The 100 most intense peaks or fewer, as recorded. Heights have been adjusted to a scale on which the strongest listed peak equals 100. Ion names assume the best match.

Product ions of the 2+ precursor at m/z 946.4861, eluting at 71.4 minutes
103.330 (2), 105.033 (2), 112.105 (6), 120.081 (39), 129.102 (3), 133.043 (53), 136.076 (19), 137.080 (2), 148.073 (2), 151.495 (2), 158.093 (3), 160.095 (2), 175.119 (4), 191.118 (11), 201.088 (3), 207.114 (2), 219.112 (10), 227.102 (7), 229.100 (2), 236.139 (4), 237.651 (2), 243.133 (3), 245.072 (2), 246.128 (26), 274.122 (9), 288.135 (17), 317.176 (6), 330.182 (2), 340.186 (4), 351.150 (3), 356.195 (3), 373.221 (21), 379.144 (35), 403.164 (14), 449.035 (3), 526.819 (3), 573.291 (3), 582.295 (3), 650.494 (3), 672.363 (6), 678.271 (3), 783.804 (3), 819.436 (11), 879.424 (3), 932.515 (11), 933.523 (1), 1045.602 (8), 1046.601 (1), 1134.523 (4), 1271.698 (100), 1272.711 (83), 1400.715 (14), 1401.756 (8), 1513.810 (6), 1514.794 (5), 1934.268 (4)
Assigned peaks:
175.119: y1
373.221: y3
573.291: y5
672.363: y6
819.436: y7
932.515: y8
1045.602: y9
1271.698: y11
1400.715: y12
1513.810: y13
219.112: b2
379.144: b3
158.093: y1-NH3
356.195: y3-NH3
191.118: a2
351.150: a3
201.088: int AE
227.102: int EP
243.133: int LE
246.128: int C(+57.02)L-CO
274.122: int C(+57.02)L
340.186: int LEP
403.164: int C(+57.02)LE
120.081: Imm-F
133.043: Imm-C(cam)
933.523: y8 iso1
1046.601: y9 iso1
1272.711: y11 iso1
Peptide call: AFC(+57.02)LEPELLFVAEPTR
Confidence in the match: very high
PTMs: carbamidomethylation on C3; Calculated monoisotopic mass: 1890.9550 Da; Precursor error: +1.4 ppm; Explained intensity: 80%; Bond coverage: 11 of 15; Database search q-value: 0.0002; Protein match: Monosaccharide-transporting ATPase (TPE_2480, S5ZQL0); Position in protein: 451-466; Neutral mass: 1890.958 Da

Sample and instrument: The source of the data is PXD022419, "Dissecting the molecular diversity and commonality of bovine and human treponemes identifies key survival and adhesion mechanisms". Sample conditions: organism: Treponema pedis; material: cell pellet. Digested with trypsin. Tandem mass spectra were obtained on Q Exactive.